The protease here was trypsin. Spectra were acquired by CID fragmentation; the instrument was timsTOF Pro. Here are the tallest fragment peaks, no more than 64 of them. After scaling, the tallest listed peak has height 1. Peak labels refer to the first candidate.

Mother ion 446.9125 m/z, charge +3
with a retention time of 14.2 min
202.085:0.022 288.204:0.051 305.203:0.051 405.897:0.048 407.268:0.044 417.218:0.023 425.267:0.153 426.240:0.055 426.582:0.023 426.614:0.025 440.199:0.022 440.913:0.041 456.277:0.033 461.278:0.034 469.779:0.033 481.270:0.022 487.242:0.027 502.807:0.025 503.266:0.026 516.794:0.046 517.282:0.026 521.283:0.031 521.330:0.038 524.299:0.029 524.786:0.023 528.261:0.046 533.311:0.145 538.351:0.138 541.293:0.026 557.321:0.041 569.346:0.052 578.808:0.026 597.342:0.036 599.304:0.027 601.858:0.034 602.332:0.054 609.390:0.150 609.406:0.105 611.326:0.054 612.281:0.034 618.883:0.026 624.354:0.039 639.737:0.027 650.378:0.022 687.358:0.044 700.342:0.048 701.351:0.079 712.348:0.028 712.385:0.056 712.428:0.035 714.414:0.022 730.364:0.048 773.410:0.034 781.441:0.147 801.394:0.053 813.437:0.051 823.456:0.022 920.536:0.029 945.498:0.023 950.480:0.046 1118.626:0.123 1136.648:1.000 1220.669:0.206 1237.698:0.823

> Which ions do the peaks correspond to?
y2 at 288.204, y3 at 425.267, parent-H2O 3+ at 440.913, y4-NH3 at 521.330, y9-H2O 2+ at 524.299, y9 2+ at 533.311, y4 at 538.351, y5 at 609.390, b7-H2O at 712.348, b7 at 730.364, y7 at 781.441, b8 at 801.394, y10-H2O at 1118.626, y10 at 1136.648, y11-NH3 at 1220.669, y11 at 1237.698

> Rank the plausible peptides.
1. TTAQRGDALHIR (prob. 0.99)

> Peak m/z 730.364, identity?
m/z 730.364 is due to b7, that is, the first 7 residues (TTAQRGD), charge 1+.

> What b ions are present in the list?
b7 and b8.

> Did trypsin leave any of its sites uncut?
The peptide has 1, after R5.

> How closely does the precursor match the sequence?
m/z calculated: 446.9127. Resulting error: -0.5 ppm.